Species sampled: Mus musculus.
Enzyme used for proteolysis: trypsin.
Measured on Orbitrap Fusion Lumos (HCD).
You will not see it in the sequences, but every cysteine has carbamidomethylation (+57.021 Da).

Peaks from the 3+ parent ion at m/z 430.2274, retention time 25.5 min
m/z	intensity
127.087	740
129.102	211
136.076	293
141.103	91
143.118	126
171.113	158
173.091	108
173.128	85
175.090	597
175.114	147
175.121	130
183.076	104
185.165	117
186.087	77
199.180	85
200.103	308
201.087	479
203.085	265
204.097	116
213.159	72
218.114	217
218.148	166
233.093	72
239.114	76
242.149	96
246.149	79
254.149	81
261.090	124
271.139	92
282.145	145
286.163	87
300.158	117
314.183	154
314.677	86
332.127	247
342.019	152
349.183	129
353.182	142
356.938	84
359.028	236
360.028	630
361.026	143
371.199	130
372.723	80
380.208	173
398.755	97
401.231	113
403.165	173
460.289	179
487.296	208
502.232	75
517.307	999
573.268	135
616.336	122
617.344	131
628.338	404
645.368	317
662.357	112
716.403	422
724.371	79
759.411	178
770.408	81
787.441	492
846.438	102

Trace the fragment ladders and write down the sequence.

Charge 3+ and m/z 430.2274 put the neutral mass of the precursor at 1287.660 Da.

Reading from the C-terminal end, the y series starts at water plus a proton (19.018):
y2 218.148: +199.130 = maybe A + K; order not shown
y? 460.289: +242.141 = maybe E + L/I, or K + N; order not shown
y? 517.307: +57.018 = G
y? 645.368: +128.061 = Q
y? 716.403: +71.035 = A
y? 787.441: +71.038 = A
Whole peptide (MH+) minus the last y ion: 501.23 = residues left unassigned

b series (read from the N-terminus; start 1.007, a proton):
b2 203.085: +202.078 = maybe A + M, or D + S, or T + T; order not shown
b3 332.127: +129.042 = E
b4 403.165: +71.038 = A
b5 502.232: +99.067 = V
b6 573.268: +71.036 = A

That gives {202.078}EAVAAQG{242.141}{199.130}; these steps do not settle the rest.

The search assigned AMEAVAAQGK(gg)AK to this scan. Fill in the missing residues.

AM accounts for the 202.078 gap (calc. 202.078).
K(gg) accounts for the 242.141 gap (calc. 242.138).
AK accounts for the 199.130 gap (calc. 199.132).
Its calculated mass is 1287.661 Da, and the precursor gives 1287.660.

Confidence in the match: 99%
Fragment assignments:
ion	m/z
y1-H2O	129.102
a2	175.090
b2	203.085
y2	218.148
int(AVA)	242.149
int(AAQ)	271.139
y5-NH3++	314.677
b3	332.127
b4	403.165
y3	460.289
b5	502.232
y4	517.307
b6	573.268
y5-NH3	628.338
y5	645.368
y6	716.403
y7-NH3	770.408
y7	787.441